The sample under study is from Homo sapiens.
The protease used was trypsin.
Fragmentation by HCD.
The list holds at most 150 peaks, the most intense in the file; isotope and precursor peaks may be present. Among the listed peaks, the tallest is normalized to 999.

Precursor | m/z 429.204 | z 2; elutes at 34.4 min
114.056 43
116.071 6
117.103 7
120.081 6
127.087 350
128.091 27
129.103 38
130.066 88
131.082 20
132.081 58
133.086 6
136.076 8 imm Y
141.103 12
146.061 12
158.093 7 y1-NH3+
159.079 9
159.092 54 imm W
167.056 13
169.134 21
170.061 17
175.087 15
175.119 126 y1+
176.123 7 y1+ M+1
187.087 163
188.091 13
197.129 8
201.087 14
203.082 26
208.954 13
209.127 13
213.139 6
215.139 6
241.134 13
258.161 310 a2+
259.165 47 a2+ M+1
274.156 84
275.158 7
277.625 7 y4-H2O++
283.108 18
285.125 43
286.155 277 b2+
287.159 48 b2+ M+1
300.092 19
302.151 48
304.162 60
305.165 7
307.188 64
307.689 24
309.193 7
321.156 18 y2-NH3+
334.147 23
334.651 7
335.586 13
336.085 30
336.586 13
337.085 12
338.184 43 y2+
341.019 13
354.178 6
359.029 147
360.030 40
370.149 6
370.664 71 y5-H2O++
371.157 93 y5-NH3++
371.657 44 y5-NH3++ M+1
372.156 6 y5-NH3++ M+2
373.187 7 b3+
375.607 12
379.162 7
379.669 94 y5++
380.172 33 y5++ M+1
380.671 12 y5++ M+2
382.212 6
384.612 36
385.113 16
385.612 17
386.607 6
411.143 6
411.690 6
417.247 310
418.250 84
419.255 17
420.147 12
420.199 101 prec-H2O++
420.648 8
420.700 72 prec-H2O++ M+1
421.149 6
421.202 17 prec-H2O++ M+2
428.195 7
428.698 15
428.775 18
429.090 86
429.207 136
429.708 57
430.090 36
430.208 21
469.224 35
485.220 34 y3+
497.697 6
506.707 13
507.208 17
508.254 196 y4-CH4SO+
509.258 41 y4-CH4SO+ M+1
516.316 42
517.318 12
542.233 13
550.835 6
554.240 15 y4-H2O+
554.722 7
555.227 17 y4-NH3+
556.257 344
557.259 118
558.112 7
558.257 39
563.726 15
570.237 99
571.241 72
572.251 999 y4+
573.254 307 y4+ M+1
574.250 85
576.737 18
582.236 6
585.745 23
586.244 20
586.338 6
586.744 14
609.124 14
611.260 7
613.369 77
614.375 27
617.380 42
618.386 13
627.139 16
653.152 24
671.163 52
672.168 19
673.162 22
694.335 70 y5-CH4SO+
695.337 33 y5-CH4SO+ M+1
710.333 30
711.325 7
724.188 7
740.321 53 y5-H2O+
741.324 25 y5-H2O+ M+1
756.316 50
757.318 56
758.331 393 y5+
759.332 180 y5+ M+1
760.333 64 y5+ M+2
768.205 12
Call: VWSM[+15.9949]YR, very high
Calculated mass: 856.3902 Da
Backbone bonds with an ion: 5 of 5
Protein: POC1 centriolar protein homolog B (POC1B, Q8TC44)
Location: 128-133
Protein's organism: Homo sapiens
Observed mass: 856.393 Da